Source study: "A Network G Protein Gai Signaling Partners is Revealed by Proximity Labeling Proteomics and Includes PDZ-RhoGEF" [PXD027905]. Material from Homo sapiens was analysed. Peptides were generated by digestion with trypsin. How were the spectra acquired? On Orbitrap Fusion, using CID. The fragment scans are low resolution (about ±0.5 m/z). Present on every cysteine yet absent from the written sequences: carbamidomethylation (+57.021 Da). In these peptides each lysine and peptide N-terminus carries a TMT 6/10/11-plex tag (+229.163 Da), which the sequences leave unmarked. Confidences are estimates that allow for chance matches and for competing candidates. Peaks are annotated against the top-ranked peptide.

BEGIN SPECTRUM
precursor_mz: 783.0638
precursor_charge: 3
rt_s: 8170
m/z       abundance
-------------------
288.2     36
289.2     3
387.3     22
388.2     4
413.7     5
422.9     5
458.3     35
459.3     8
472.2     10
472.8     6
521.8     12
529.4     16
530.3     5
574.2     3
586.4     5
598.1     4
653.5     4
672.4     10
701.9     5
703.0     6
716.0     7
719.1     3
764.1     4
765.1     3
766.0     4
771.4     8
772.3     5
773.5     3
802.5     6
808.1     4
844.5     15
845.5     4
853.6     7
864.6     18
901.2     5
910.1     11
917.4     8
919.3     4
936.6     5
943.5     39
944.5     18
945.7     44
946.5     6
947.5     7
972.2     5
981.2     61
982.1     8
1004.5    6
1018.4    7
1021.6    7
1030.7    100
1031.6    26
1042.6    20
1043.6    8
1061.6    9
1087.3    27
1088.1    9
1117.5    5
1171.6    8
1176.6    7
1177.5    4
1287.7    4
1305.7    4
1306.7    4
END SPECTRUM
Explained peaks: y2+ at 288.2, y3+ at 387.3, y3+ isotope at 388.2, y4+ at 458.3, b8++ at 521.8, y5+ at 529.4, y12++ at 653.5, b4+ at 672.4, y13++ at 703.0, b12++ at 716.0, y7+ at 802.5, b6+ at 844.5, b6+ isotope at 845.5, b15++ at 910.1, y8+ at 917.4, b7+ at 943.5, b7+ isotope at 944.5, b16++ at 945.7, b17++ at 981.2, y9+ at 1004.5, b18-H2O++ at 1021.6, b18++ at 1030.7, b8+ at 1042.6, y10+ at 1061.6, b19++ at 1087.3, b9+ at 1171.6, y11+ at 1176.6, y11+ isotope at 1177.5, y12-H2O+ at 1287.7, y12+ at 1305.7
Call: EQANTAVVEDGSDCLAAVLR (confidence 99%)
Theoretical neutral mass: 2346.1688 Da; Precursor mass error: +0.3 ppm; Share of listed intensity explained: 72%; Protein's organism: Homo sapiens; Order taken from the database: E1-N4, T5-A6, C14-L15